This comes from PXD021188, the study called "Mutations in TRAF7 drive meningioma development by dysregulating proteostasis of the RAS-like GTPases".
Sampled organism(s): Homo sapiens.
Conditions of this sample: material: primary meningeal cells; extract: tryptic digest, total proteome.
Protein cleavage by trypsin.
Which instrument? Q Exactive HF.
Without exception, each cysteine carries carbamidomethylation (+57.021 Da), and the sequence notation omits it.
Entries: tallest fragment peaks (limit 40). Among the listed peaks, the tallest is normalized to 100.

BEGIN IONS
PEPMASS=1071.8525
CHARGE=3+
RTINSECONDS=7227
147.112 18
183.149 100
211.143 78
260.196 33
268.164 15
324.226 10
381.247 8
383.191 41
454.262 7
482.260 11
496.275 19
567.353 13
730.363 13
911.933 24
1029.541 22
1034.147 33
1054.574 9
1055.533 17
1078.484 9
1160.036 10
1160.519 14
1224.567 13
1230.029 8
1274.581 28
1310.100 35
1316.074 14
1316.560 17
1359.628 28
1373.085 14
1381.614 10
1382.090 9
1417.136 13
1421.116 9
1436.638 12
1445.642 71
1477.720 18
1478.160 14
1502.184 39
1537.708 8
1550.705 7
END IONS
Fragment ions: 147.11 is y1, 260.20 is y2, 730.36 is y6, 911.93 is y15^2, 1078.48 is y18^2, 1160.04 is y19^2, 1274.58 is y21^2, 1310.10 is y22^2, 1359.63 is y23^2, 1417.14 is y24^2, 1445.64 is y25^2, 1502.18 is y26^2, 1550.71 is y27^2, 1034.15 is y27^3, 211.14 is b2, 324.23 is b3, 381.25 is b4, 496.28 is b5, 1436.64 is y25-H2O^2, 183.15 is a2, 268.16 is internal PIG, 383.19 is internal PIGD, 482.26 is internal PIGDV
Top hit: LPIGDVATQYFADRDMFCAGRVPEEDLK
Chance of being right: 90%
Modified residues: only the fixed ones
Calculated monoisotopic mass: 3212.5271 Da
Mass error: +2.7 ppm
Observed mass: 3212.536 Da